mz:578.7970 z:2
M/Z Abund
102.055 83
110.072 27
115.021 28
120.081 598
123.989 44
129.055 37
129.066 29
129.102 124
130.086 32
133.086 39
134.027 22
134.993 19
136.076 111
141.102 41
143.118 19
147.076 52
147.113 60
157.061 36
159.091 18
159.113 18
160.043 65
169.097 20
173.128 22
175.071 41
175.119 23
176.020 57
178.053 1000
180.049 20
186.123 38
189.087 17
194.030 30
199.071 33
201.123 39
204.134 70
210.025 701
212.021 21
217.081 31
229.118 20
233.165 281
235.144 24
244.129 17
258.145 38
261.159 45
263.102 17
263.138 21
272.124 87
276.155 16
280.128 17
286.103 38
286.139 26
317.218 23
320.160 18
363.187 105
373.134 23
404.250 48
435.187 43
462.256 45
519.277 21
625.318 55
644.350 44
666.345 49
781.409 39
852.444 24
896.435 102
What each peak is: 102.06 E immonium; 120.08 F immonium; 129.10 y1-H2O; 130.09 y1-NH3; 136.08 Y immonium; 147.11 y1; 233.17 a2; 258.15 y2-H2O; 261.16 b2; 272.12 DGV internal; 276.16 y2; 286.14 LDG internal; 320.16 GVY internal; 363.19 y3; 435.19 DGVY internal; 462.26 y4; 625.32 y5; 781.41 y7; 896.44 y8
Leading candidate: FLDGVYVSEK - 99%
Monoisotopic mass: 1155.5812 Da | Precursor error: -1.5 ppm

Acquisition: Species: Macrostomum lignano. The sample: strain: DV1; material: adhesive footprints. The digest was prepared with trypsin. Fragmentation was carried out by HCD, with Q Exactive as the instrument.